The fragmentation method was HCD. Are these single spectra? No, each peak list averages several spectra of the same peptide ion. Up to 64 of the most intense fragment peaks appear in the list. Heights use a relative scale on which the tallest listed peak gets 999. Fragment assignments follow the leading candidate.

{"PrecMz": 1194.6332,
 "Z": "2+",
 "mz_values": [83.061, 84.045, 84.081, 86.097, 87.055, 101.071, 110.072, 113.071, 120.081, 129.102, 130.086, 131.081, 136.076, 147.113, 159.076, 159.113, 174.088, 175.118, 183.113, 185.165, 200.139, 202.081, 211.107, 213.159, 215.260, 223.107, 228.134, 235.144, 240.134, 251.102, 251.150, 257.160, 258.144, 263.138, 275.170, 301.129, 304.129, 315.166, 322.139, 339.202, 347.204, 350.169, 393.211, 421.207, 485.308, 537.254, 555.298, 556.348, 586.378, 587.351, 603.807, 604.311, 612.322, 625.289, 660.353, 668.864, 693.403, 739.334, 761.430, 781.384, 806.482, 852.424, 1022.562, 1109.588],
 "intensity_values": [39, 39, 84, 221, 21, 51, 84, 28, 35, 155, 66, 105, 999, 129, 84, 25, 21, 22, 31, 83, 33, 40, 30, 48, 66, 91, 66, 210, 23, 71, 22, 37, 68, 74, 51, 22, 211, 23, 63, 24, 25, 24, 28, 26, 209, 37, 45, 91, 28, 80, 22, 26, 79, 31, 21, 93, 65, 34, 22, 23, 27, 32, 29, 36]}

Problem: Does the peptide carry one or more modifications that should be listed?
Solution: Yes, the following: oxidation on M1.

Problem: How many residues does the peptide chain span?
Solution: Length: 21 residues.

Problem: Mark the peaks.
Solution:
imm. Y 136.076
imm. L/I 86.097
int. ASY-H2O 304.129
int. YV-CO 235.144
y4 485.308
y1-H2O 129.102
y1 147.113
int. AS-CO 131.081
y12++ 668.864
int. SY-CO 223.107
y5 556.348
imm. K-NH3 84.081
imm. H 110.072
int. AS 159.076
int. VL-CO 185.165
y11++ 612.322
int. YV 263.138
int. SY 251.102
y2-NH3 258.144
int. LN 228.134
y1-NH3 130.086
y6 693.403
int. ASY 322.139
imm. Q 101.071
y2 275.170
int. VL 213.159
y10++ 555.298
int. NS 202.081
imm. E-H2O 84.045
y2-H2O 257.160
y10 1109.588
int. KA 200.139
y9 1022.562
y7 806.482
y11-NH3++ isotope 604.311
int. ASYV 421.207
int. SYV 350.169
int. PLQ 339.202
int. LNS 315.166
int. LH 251.150
y11-NH3++ 603.807
imm. N 87.055
y12-NH3++ 660.353
int. NS-CO 174.088

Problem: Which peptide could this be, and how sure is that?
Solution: M[Oxidation]KDLKASYVLNSSELHAPLQK (very strong)